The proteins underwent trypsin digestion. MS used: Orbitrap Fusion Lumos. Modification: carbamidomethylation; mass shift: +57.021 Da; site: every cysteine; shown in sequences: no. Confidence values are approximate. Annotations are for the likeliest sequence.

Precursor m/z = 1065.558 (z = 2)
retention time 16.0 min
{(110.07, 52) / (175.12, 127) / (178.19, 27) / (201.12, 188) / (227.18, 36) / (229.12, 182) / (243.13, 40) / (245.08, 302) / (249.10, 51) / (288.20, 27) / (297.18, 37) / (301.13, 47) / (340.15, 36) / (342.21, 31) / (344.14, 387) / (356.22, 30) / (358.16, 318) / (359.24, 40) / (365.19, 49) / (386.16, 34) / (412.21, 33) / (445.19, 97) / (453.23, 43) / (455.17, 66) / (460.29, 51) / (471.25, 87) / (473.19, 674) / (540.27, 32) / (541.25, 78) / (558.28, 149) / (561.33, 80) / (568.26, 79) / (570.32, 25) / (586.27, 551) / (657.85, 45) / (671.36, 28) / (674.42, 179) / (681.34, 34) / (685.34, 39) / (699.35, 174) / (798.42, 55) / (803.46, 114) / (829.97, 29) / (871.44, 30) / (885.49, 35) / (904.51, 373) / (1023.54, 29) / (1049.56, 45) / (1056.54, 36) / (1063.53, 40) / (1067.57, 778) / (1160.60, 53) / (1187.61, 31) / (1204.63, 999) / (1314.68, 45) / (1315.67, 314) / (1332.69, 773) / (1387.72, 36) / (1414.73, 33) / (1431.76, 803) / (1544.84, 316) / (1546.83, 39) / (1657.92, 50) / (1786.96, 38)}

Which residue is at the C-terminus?
Arginine, written R.

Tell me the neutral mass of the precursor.
2129.101 Da [(m/z − 1.00728) × 2].

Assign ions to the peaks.
110.07 imm(H); 175.12 y1+; 201.12 a2+; 227.18 int LI; 229.12 b2+; 243.13 int EL; 245.08 int DE; 288.20 y2+; 301.13 int HY; 340.15 int LDE-H2O; 344.14 b3+; 356.22 int ELI; 358.16 int LDE; 359.24 y3+; 365.19 int VQH; 445.19 a4+; 455.17 b4-H2O+; 460.29 y4+; 471.25 int LDEL; 473.19 b4+; 558.28 a5+; 561.33 y5+; 568.26 b5-H2O+; 586.27 b5+; 657.85 y11-H2O++; 671.36 a6+; 674.42 y6+; 681.34 b6-H2O+; 699.35 b6+; 798.42 b7+; 803.46 y7+; 904.51 y8+; 1049.56 y9-H2O+; 1056.54 precursor-H2O++; 1063.53 b9+; 1067.57 y9+; 1187.61 y10-NH3+; 1204.63 y10+; 1314.68 y11-H2O+; 1315.67 y11-NH3+; 1332.69 y11+; 1414.73 y12-NH3+; 1431.76 y12+; 1544.84 y13+; 1657.92 y14+; 1786.96 y15+

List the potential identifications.
DLDELIVQHYTELTTAIR
Conf.: firm

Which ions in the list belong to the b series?
b2, b3, b4, b5, b6, b7 and b9.

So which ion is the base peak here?
The annotation at m/z 1204.63 is y10+, which stands for the last 10 residues (HYTELTTAIR), charge 1+.

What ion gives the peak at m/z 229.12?
Peak m/z 229.12 -> b2+: the first 2 residues (DL), charge 1+.

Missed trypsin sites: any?
None present.